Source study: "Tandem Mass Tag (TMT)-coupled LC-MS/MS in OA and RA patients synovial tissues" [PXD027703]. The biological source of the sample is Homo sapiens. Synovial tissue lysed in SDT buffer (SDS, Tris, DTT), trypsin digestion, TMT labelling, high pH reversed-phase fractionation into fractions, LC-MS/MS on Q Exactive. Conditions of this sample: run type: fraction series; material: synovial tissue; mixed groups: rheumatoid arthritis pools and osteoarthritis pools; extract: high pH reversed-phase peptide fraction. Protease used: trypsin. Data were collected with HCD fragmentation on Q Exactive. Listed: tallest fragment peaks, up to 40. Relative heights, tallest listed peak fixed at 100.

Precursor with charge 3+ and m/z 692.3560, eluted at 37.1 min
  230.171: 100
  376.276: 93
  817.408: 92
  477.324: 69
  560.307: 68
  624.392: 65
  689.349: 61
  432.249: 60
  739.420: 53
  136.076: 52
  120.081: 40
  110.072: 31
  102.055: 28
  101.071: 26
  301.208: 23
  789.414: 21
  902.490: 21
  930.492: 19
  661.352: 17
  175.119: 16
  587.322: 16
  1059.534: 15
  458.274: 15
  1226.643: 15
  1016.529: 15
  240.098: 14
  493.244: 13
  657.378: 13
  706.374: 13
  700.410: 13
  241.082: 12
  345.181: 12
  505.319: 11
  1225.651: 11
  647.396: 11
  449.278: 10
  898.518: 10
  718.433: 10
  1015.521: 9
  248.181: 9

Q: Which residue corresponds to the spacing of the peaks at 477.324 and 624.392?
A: Gap of 147.068 observed, consistent with residue mass 147.068 for phenylalanine (F).

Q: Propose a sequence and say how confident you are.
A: [TMT6plex]-AMQEQLENYDFTK[TMT6plex] (secure)

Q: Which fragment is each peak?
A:
y1 +K[TMT6plex]: 376.276
y2 +T: 477.324
y3 +F: 624.392
y4 +D: 739.420
y5 +Y: 902.490
y6 +N: 1016.529
b1 +[TMT6plex]-A: 301.208
b2 +M: 432.249
b3 +Q: 560.307
b4 +E: 689.349
b5 +Q: 817.408
b6 +L: 930.492
b7 +E: 1059.534
a4: 661.352
a5: 789.414
Imm-Q: 101.071
Imm-E: 102.055
Imm-F: 120.081
Imm-Y: 136.076
cleaved tag: 230.171

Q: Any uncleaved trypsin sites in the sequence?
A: Missed sites: 0.

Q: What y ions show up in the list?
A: y1, y2, y3, y4, y5 and y6.

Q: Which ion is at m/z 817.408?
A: That's b5 at m/z 817.408, in other words the first 5 residues (AMQEQ), charge 1+.